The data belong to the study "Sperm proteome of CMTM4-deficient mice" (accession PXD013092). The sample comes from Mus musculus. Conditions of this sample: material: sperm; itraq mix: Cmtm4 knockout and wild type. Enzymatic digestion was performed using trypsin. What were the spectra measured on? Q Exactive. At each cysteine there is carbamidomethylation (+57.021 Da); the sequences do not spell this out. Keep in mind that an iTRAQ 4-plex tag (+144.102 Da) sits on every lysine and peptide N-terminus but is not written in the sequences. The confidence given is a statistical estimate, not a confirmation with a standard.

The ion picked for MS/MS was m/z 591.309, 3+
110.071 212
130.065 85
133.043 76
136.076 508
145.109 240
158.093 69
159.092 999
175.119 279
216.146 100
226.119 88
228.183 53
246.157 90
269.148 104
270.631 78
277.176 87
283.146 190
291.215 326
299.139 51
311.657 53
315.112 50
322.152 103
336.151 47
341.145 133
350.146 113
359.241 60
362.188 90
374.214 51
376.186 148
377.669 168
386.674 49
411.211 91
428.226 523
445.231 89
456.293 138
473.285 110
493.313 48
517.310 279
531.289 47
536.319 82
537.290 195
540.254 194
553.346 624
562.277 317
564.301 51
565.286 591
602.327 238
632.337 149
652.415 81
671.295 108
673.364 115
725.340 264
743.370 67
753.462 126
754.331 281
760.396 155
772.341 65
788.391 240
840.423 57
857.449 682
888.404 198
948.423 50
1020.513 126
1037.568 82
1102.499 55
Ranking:
1. TLNEADCATVPPAIR (confidence 0.99)
Modifications: only the fixed ones | Elemental formula: C72[13C]3H126N21[15N]O25S | Theoretical neutral mass: 1770.9056 Da | Intensity explained: 26% | Cleavages seen: 12 of 14 | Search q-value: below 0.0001 | Organism: Mus musculus | Neutral mass: 1770.905 Da | Order taken from the database: P12-I14
Matched peaks: y1 +R (175.119); y4 +PAI (456.293); y5 +P (553.346); y5++ (277.176); y6 +V (652.415); y7 +T (753.462); b1 +T (246.157); b2 +L (359.241); b3 +N (473.285); b4 +E (602.327); b5 +A (673.364); b6 +D (788.391); b7 +C (948.423); y1-NH3 (158.093); y5-NH3 (536.319); b9-H2O (1102.499); a6 (760.396); imm(C(cam)) (133.043); intact tag (145.109)